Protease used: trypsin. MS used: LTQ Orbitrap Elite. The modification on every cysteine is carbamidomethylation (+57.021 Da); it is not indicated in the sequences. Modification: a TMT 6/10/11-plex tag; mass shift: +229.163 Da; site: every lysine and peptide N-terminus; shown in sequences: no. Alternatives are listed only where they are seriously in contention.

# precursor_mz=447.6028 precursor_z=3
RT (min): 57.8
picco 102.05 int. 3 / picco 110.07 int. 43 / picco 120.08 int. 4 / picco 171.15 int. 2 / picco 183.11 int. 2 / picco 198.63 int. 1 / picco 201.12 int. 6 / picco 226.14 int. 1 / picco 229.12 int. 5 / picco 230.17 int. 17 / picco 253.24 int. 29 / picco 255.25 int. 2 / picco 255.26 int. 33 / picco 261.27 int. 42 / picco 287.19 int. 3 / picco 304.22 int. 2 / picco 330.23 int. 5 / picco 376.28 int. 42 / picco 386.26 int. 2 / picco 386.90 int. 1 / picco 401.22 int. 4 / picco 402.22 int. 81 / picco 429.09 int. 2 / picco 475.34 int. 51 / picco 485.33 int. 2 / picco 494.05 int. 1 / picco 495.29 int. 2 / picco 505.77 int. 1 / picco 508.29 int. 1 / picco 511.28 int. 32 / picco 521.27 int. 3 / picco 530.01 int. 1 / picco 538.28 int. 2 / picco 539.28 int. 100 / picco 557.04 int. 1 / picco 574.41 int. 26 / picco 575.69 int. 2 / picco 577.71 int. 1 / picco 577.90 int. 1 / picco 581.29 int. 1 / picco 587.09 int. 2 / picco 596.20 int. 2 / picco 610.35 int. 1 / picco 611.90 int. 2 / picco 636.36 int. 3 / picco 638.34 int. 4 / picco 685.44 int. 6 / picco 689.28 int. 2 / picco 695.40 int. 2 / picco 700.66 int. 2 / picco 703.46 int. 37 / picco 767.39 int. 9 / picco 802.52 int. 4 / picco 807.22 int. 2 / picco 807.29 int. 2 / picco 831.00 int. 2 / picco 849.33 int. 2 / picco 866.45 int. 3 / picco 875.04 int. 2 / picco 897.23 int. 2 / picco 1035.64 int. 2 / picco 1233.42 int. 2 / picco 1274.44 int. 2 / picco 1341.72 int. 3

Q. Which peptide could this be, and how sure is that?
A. GDHVEVVK, 99%

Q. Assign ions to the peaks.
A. 539.28 (b3); 402.22 (b2); 475.34 (y2); 110.07 (imm H); 376.28 (y1); 703.46 (y4); 511.28 (a3); 574.41 (y3); 230.17 (intact tag); 767.39 (b5); 685.44 (y4-H2O); 201.12 (int VE-CO); 229.12 (int VE); 638.34 (b4); 802.52 (y5); 866.45 (b6); 102.05 (imm E); 521.27 (b3-H2O); 287.19 (b1); 610.35 (a4)

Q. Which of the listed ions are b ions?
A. b1, b2, b3, b4, b5 and b6.